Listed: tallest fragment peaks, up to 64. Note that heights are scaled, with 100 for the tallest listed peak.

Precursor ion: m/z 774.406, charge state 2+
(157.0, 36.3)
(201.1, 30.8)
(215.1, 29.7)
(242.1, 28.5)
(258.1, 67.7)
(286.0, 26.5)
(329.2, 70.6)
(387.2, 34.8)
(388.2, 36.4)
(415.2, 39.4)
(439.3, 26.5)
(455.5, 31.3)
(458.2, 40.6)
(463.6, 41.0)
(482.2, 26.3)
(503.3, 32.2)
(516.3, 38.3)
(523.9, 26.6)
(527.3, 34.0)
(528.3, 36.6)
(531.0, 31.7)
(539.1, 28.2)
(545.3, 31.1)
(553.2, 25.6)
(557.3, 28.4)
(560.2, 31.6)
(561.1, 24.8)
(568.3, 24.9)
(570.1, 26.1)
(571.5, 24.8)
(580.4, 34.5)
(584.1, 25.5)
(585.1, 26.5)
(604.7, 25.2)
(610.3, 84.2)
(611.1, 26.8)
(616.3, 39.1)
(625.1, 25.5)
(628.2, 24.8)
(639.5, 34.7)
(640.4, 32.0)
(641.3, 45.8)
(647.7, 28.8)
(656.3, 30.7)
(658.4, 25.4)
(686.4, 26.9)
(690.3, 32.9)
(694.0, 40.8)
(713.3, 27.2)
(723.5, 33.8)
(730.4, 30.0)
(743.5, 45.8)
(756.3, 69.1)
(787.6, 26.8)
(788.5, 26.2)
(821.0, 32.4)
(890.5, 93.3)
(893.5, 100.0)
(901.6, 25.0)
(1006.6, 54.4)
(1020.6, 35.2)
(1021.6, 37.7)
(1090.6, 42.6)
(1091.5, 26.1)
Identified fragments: y3 +LQK = 388.2, y4 +Q = 516.3, y6 +NI = 743.5, y7 +F = 890.5, y9 +SI = 1090.6, y10^2 +E = 610.3, b2 +(+43.01)-DV = 258.1, b3 +A = 329.2, b4 +E = 458.2, b5 +S = 545.3, b6 +I = 658.4, y12-H2O^2 = 686.4, y9 M+1 = 1091.5
Best match: (+43.01)-DVAESIFNIQLQK
How sure: weak
Close rivals: nothing close
Neutral mass: 1546.797 Da

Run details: The sample: organism: enrichment culture (Acetobacterium wieringae and Comamonas sp.); material: cells; medium: H2/bicarbonate minimal medium; treatment: no isoprene; time: 10 days. Peptides were produced with trypsin as the protease. The measurements used Orbitrap Fusion Lumos as the mass spectrometer and HCD for fragmentation. Fragment m/z values are accurate only to about 0.5.